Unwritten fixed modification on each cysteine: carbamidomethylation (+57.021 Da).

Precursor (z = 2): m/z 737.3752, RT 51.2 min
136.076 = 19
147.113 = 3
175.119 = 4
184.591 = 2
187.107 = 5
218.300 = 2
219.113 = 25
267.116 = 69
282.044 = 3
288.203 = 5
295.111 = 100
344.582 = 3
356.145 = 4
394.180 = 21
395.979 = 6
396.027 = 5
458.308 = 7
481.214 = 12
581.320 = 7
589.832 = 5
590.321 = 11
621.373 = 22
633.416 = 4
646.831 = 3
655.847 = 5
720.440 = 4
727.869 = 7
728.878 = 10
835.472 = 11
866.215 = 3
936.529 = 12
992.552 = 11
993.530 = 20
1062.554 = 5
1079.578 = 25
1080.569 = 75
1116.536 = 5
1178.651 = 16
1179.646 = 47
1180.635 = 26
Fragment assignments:
  175.12 y1 +R
  288.20 y2 +L
  458.31 y4 +GI
  621.37 y5 +Y
  720.44 y6 +V
  835.47 y7 +N(+0.98)
  993.53 y9 +GT
  1080.57 y10 +S
  1179.65 y11 +V
  590.32 y11^2
  655.85 y12^2 +M
  295.11 b2 +YM
  394.18 b3 +V
  481.21 b4 +S
  1062.55 y10-H2O
  581.32 y11-H2O^2
  646.83 y12-H2O^2
  267.12 a2
  187.11 int VS
  136.08 immonium Y
Interpretation: YMVSGTN(+0.98)VYGILR
Confidence: confident
Modified residues: deamidation on N7; Chemical formula: C66H104N16O20S; Monoisotopic mass: 1472.7334 Da; Share of listed intensity explained: 72%; Protein's organism: Homo sapiens; Measured neutral mass: 1472.736 Da; Order not fixed by the main ion series: G5-T6, G10-I11

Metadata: Species sampled: Homo sapiens. Proteolysis: trypsin. MS/MS fragmentation: HCD.